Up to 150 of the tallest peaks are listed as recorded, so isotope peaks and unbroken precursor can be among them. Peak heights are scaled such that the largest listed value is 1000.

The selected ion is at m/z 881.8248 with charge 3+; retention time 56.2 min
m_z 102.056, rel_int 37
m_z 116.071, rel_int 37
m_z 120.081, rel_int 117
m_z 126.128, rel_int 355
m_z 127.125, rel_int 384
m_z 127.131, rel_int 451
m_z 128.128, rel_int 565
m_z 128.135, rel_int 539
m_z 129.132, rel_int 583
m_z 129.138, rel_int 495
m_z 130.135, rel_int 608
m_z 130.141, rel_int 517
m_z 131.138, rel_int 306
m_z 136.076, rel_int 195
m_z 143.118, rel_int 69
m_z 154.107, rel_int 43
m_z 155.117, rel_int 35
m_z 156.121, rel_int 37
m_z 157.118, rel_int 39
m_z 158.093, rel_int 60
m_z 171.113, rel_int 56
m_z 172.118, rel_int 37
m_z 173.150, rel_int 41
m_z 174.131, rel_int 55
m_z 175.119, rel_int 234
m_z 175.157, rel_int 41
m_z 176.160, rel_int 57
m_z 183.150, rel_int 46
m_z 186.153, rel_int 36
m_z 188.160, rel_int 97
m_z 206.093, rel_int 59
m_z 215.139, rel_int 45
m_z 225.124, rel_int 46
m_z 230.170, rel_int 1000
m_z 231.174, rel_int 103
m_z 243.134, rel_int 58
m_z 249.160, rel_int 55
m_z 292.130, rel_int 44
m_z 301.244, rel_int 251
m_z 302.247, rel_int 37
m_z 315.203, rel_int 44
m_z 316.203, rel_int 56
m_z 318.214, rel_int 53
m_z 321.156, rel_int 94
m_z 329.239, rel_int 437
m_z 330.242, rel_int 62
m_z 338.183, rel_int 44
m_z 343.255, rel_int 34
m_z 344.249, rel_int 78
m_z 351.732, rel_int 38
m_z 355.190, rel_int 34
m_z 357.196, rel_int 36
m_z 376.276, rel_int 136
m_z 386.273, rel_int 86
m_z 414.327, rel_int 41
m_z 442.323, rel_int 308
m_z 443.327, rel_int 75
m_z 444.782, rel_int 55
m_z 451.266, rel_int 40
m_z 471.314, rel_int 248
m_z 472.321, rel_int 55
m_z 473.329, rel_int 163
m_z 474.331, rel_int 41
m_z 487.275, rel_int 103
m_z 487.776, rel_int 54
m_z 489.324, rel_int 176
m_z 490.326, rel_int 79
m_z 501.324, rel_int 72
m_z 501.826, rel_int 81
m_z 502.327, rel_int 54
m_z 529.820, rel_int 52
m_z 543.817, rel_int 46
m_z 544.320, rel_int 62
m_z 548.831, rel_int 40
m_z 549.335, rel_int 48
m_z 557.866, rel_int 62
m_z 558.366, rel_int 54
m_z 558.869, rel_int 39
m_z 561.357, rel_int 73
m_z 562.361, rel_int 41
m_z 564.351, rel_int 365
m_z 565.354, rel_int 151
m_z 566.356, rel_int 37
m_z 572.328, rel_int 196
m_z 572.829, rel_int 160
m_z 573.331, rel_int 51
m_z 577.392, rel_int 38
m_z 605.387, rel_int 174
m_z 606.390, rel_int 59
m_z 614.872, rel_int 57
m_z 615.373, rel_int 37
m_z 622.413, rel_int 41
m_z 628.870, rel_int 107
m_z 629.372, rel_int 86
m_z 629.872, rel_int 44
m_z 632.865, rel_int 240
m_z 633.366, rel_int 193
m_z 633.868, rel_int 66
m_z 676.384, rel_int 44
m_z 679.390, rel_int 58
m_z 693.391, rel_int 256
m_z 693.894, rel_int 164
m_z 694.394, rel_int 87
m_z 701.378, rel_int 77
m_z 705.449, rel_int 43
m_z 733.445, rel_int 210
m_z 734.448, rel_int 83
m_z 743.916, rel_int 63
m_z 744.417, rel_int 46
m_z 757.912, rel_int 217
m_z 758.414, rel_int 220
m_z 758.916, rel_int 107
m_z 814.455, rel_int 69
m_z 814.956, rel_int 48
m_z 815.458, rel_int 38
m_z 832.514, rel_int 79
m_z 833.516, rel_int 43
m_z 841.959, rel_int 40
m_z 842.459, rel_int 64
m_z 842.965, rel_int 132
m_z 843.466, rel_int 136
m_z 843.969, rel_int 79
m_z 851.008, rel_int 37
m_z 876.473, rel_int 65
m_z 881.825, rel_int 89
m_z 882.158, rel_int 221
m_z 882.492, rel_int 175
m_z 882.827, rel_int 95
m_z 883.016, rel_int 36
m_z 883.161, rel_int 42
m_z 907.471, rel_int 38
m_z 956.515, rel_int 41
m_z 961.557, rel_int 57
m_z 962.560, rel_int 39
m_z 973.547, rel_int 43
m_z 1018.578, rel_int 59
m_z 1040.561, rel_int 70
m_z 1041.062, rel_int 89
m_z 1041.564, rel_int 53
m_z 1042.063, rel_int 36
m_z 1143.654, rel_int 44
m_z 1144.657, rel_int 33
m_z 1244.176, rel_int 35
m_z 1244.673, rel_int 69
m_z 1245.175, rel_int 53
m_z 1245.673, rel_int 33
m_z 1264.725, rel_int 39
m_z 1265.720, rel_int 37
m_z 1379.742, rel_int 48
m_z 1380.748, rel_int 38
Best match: [TMT6plex]-VLYQVEGFVDK[TMT6plex]NNDLLYR
Conf.: secure, 99%
Modifications: a TMT 6/10/11-plex tag on the N-terminus and a TMT 6/10/11-plex tag on K11 | Theoretical neutral mass: 2642.4474 Da | Error: +2.0 ppm | Matched intensity: 63% | Bond coverage: 14 of 17 | Organism: Mus musculus | Observed mass: 2642.453 Da | Order not fixed by the main ion series: F8-V9, N12-D14
Fragment assignments: 102.056 [imm. E]; 120.081 [imm. F]; 126.128 [reporter ion]; 127.125 [reporter ion]; 127.131 [reporter ion]; 128.128 [reporter ion]; 128.135 [reporter ion]; 129.132 [reporter ion]; 129.138 [reporter ion]; 130.135 [reporter ion]; 130.141 [reporter ion]; 131.138 [reporter ion]; 136.076 [imm. Y]; 158.093 [y_1-17]; 175.119 [y_1]; 230.170 [cleaved tag]; 231.174 [cleaved tag+i]; 301.244 [a_1]; 302.247 [a_1+i]; 321.156 [y_2-17]; 329.239 [b_1]; 330.242 [b_1+i]; 338.183 [y_2]; 414.327 [a_2]; 442.323 [b_2]; 443.327 [b_2+i]; 451.266 [y_3]; 564.351 [y_4]; 565.354 [y_4+i]; 566.356 [y_4+2i]; 577.392 [a_3]; 605.387 [b_3]; 606.390 [b_3+i]; 632.865 [y_8^2]; 633.366 [y_8^2+i]; 633.868 [y_8^2+2i]; 701.378 [internal DK[TMT6plex]NN]; 705.449 [a_4]; 733.445 [b_4]; 734.448 [b_4+i]; 832.514 [b_5]; 833.516 [b_5+i]; 841.959 [y_12^2]; 842.459 [y_12^2+i]; 881.825 [precursor^3]; 882.158 [precursor^3+i]; 882.492 [precursor^3+2i]; 882.827 [precursor^3+3i]; 907.471 [y_7]; 961.557 [b_6]; 962.560 [b_6+i]; 1018.578 [b_7]; 1040.561 [b_14^2]; 1041.062 [b_14^2+i]; 1041.564 [b_14^2+2i]; 1042.063 [b_14^2+3i]; 1264.725 [b_9]; 1265.720 [b_9+i]; 1379.742 [b_10]; 1380.748 [b_10+i]

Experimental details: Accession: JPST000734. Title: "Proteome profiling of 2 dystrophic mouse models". Species sampled: Mus musculus. Sample conditions: strain: C57BL/6 background; material: tibialis anterior muscle; health: mixed: healthy and Duchenne muscular dystrophy models; time: 16 weeks of age; multiplexed genotypes: wild type, mdx, mdx52 (3 mice each); fraction: IEF fraction 52. For digestion, trypsin was used. Mass spectrometer Q Exactive, fragmentation HCD.